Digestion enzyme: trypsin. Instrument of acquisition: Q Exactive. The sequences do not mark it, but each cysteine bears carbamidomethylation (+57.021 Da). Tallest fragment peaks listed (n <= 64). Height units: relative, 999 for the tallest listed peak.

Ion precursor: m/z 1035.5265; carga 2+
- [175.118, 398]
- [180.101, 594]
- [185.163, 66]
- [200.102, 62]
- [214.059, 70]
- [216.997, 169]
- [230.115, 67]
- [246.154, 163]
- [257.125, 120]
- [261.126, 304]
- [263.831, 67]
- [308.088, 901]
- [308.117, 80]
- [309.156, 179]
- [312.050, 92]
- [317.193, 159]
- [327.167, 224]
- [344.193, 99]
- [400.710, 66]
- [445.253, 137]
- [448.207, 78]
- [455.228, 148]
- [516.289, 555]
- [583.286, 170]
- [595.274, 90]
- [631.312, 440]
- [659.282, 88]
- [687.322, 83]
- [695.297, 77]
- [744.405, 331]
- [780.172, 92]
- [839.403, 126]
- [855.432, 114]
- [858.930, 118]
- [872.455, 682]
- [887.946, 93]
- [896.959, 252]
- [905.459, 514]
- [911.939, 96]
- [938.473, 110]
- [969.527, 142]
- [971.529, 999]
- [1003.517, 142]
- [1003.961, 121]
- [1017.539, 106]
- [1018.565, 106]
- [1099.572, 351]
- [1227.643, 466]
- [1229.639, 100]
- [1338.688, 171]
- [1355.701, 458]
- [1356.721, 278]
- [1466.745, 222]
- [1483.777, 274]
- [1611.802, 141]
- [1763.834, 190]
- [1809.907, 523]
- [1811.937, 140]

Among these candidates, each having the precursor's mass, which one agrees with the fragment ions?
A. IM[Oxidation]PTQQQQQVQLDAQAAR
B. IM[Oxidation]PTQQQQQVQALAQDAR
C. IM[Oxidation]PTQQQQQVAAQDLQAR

Option: A; peptide: IM[Oxidation]PTQQQQQVQLDAQAAR.

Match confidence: 0.99
Fragment matches:
| m/z | ion |
|---|---|
| 971.529 | y9 |
| 872.455 | y8 |
| 516.289 | y5 |
| 1809.907 | y16 |
| 905.459 | y16++ |
| 1227.643 | y11 |
| 1355.701 | y12 |
| 631.312 | y6 |
| 175.118 | y1 |
| 1099.572 | y10 |
| 744.405 | y7 |
| 261.126 | b2 |
| 1483.777 | y13 |
| 896.959 | y16-NH3++ |
| 327.167 | int PTQ |
| 1466.745 | y13-NH3 |
| 309.156 | int PTQ-H2O |
| 1338.688 | y12-NH3 |
| 583.286 | int PTQQQ |
| 246.154 | y2 |
| 317.193 | y3 |
| 1003.517 | parent-CH4SO++ |
| 1611.802 | y14 |
| 445.253 | y4 |
| 257.125 | int QQ |
| 855.432 | y8-NH3 |
| 230.115 | int TQ |
| 200.102 | int AQ |